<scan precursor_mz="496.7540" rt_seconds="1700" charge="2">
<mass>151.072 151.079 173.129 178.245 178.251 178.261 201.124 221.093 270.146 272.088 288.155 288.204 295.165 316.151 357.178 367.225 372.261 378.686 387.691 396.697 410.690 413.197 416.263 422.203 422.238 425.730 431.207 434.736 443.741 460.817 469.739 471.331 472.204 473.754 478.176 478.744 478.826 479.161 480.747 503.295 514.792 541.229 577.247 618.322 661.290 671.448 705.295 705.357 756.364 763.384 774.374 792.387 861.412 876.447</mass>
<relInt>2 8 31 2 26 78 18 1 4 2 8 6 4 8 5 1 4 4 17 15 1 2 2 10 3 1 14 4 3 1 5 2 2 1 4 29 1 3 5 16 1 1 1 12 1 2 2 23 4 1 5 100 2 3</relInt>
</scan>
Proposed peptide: SLSSDSQRL
Confidence in the match: 0.99
Modified residues: none | Molecular formula: C39H69N13O17 | Precursor mass error: +0.0 ppm | Matched intensity: 57% | Cleavages seen: 7 of 8 | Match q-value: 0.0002 | Precursor neutral mass: 991.493 Da
Assigned peaks: [(173.129, "a2+"), (201.124, "b2+"), (270.146, "b3-H2O+"), (288.155, "b3+"), (288.204, "y2+"), (357.178, "b4-H2O+"), (387.691, "y7-H2O++"), (396.697, "y7++"), (416.263, "y3+"), (422.203, "b8-H2O++"), (431.207, "b8++"), (472.204, "b5-H2O+"), (503.295, "y4+"), (577.247, "b6+"), (618.322, "y5+"), (705.357, "y6+"), (774.374, "y7-H2O+"), (792.387, "y7+"), (861.412, "b8+")]

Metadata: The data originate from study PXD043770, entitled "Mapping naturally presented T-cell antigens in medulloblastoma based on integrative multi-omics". The sample was sourced from Homo sapiens. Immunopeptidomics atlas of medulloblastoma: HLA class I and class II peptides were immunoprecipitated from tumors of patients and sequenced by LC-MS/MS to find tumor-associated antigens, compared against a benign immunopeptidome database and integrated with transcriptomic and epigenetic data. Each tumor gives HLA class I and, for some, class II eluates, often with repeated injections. Tissue lysed in CHAPS buffer; HLA-I (W6/32) and HLA-II (Tü39/L243) immunoaffinity purification, TFA elution, ultrafiltration; some ZipTip C18 desalted, others direct injection; label-free DDA on Orbitrap Fusion Lumos. Experimental condition: material: brain tumor tissue; clinical group: medulloblastoma; extract: HLA class I immunoprecipitation (W6/32). No protease was used to prepare these peptides. Run on Orbitrap Fusion Lumos, fragmented with CID.